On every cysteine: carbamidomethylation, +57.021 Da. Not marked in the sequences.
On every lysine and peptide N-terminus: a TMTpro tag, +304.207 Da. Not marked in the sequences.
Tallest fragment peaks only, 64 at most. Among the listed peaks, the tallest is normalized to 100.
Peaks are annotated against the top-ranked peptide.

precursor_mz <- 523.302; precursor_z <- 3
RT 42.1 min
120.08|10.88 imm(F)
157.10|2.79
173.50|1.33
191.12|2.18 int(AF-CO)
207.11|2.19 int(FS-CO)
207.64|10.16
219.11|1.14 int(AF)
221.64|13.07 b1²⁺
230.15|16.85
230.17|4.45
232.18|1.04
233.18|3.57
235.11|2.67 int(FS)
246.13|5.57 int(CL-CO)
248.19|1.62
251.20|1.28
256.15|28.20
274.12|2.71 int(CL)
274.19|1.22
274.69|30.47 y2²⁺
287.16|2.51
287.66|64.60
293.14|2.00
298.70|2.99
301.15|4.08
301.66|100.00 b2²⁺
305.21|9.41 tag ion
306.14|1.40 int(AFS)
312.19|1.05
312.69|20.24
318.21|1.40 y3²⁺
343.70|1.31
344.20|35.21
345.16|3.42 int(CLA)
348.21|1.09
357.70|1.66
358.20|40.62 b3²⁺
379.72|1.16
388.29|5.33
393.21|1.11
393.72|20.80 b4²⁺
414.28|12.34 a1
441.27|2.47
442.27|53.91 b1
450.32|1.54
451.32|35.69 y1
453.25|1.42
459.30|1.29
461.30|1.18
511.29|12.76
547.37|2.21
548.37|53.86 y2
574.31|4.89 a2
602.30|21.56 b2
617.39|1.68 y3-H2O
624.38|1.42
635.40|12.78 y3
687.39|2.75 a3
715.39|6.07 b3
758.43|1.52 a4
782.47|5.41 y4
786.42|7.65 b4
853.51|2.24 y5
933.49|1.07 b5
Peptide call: HCLAFSPK
Probability correct: 99%
Elemental formula: C59[13C]14H116N14[15N]4O17S; Cleavages seen: 7 of 7; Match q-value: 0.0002; Protein: Proline rich membrane protein (Shisa4, A0MV40); Location: 77-84; Observed mass: 1566.884 Da; Stretches of unproven order: none

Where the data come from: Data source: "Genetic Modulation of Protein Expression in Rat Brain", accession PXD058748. The specimen is from Rattus norvegicus. Conditions of this sample: material: whole brain. Peptides were produced with trypsin as the protease. The spectra come from Orbitrap Fusion, and fragmentation was by HCD.